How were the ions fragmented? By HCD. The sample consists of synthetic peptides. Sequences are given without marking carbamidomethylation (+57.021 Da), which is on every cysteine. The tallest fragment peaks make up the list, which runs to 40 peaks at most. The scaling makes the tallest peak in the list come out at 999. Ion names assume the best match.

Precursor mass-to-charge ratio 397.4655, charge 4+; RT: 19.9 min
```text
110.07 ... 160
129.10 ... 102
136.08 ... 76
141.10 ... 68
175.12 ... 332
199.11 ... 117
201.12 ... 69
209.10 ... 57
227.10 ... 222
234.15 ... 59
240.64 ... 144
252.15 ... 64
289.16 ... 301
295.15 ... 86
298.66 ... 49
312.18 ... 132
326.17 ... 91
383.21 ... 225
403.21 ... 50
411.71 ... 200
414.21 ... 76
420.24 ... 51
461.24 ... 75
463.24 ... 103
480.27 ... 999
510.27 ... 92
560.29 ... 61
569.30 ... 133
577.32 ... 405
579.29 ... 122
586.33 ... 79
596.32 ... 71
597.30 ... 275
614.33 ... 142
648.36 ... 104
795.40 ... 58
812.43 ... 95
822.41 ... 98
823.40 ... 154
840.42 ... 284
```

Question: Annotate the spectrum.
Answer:
175.12: y1 +R
312.18: y2 +H
383.21: y3 +A
480.27: y4 +P
240.64: y4++
577.32: y5 +P
289.16: y5++
648.36: y6 +A
414.21: b3 +QER
614.33: b5 +LS
840.42: b7 +PE
295.15: y2-NH3
463.24: y4-NH3
560.29: y5-NH3
510.27: b4-NH3
596.32: b5-H2O
597.30: b5-NH3
298.66: b5-H2O++
822.41: b7-H2O
823.40: b7-NH3
411.71: b7-H2O++
461.24: b8-H2O++
586.33: a5
812.43: a7
199.11: internal PE-CO
201.12: internal LS
209.10: internal AH
227.10: internal PE
326.17: internal PEV
403.21: internal PPAH
110.07: immonium H

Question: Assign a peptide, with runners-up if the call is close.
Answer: QERLSPEVAPPAHR - 0.99

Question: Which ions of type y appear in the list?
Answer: y1, y2, y3, y4, y5 and y6.